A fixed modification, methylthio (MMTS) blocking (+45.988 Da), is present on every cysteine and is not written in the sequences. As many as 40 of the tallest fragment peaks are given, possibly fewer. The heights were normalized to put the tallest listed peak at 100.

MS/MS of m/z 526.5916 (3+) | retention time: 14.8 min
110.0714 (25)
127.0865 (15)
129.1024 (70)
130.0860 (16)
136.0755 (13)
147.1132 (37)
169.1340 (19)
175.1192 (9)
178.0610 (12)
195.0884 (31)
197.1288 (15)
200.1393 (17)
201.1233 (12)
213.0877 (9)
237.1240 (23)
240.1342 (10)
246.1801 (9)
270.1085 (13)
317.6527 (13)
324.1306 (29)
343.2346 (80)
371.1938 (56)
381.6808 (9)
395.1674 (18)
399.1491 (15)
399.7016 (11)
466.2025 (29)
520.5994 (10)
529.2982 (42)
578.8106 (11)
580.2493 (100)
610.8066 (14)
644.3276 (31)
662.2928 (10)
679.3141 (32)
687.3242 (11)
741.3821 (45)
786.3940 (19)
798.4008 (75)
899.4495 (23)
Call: GHEAANVTGPDGEPVK - 99%
Monoisotopic mass: 1576.7481 Da
Error: +3.1 ppm
Backbone bonds with an ion: 13 of 15
Protein's organism: Diaphorina citri
Measured neutral mass: 1576.753 Da
Peaks accounted for:
y1 147.1132
y2 246.1801
y3 343.2346
y5 529.2982
y6 644.3276
y7 741.3821
y7++ 371.1938
y8 798.4008
y8++ 399.7016
y9 899.4495
b2 195.0884
b3 324.1306
b4 395.1674
b5 466.2025
b6 580.2493
b7 679.3141
y1-H2O 129.1024
y1-NH3 130.0860
b7-NH3 662.2928
b8-H2O++ 381.6808
int(PV-CO) 169.1340
int(PV) 197.1288
int(VT) 201.1233
int(PD) 213.0877
int(GPD) 270.1085
int(PDGE) 399.1491
imm H 110.0714

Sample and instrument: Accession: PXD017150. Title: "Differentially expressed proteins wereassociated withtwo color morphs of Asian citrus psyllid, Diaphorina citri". The specimen is from Diaphorina citri. Protease: trypsin. Instrument for these spectra: Q Exactive.